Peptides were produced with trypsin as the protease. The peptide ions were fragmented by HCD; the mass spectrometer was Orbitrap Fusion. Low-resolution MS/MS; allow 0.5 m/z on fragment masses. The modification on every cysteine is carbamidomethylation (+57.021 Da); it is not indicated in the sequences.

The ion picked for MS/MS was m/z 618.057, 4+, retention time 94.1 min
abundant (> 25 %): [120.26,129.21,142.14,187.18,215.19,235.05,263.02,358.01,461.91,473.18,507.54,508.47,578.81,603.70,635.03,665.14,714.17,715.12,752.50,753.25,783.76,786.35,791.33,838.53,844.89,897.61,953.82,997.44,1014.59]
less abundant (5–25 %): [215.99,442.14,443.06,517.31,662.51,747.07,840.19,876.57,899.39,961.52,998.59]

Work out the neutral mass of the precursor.
2468.199 Da, calculated as (m/z − 1.00728) × 4.

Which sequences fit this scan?
ITDFAQDLHDALDGLERWPEK - 0.99

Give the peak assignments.
  120.26 immonium F
  129.21 y1-18
  187.18 a2 or y3^2
  215.19 b2
  578.81 b10^2
  665.14 y17^3
  714.17 y18^3
  752.50 y19^3
  783.76 y13^2
  786.35 y20^3
  791.33 b7
  840.19 y14^2
  876.57 a8
  897.61 y15^2
  961.52 y16^2
  997.44 y17^2
  1014.59 y8

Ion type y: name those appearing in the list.
y8, y13, y14, y15, y16, y17, y18, y19 and y20.